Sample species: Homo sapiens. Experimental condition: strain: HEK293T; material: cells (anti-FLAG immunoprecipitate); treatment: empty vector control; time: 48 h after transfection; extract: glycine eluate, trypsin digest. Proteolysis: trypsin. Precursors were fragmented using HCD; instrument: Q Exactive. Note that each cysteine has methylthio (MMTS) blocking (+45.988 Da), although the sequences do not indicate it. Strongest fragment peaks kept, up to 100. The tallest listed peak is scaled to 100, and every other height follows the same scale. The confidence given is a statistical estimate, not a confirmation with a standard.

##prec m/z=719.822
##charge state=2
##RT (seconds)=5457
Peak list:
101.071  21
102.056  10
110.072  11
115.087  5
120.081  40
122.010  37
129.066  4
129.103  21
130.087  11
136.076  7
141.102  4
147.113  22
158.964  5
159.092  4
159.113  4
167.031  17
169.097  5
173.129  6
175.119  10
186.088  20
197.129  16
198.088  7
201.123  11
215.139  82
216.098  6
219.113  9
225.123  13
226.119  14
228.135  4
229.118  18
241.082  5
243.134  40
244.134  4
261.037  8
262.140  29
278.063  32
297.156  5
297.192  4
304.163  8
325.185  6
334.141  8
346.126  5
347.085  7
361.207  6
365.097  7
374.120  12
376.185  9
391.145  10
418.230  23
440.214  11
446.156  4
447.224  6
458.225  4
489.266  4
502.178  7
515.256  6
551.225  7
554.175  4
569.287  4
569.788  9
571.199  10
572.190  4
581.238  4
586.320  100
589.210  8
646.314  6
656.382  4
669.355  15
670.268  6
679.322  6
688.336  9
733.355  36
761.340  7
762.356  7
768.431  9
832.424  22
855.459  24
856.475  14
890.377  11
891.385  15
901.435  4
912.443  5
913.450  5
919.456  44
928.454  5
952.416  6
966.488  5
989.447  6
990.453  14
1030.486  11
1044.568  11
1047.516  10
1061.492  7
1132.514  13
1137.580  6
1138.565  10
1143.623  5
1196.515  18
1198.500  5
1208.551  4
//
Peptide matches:
1) ELCQSVM[+15.9949]PAGVDK (0.99)
Modifications: oxidation on M7 | Bond coverage: 11 of 12 | From protein: Nuclear pore complex protein Nup205 (NUP205, Q92621) | Protein positions: 1853-1865 | Protein's organism: Homo sapiens
Fragment matches:
imm Q	101.071
a1	102.056
AG internal	129.066
y1-H2O	129.103
y1-NH3	130.087
PA-CO internal	141.102
y1	147.113
PA internal	169.097
QS-H2O internal	198.088
a2	215.139
QS internal	216.098
b2-H2O	225.123
PAG internal	226.119
AGV internal	228.135
b2	243.134
y2	262.140
CQ internal	278.063
PAGV internal	325.185
SVM[+15.9949] internal	334.141
CQS-H2O internal	347.085
y3	361.207
CQS internal	365.097
b3-H2O	374.120
LCQ internal	391.145
y4	418.230
PAGVD internal	440.214
y5	489.266
b4-H2O	502.178
y10-H2O++	515.256
y6	586.320
b5-H2O	589.210
y7-CH4SO	669.355
y7	733.355
y8-CH4SO	768.431
y8	832.424
y9-CH4SO	855.459
y9	919.456
y10-NH3	1030.486
y10	1047.516
y11-CH4SO	1132.514
y11	1196.515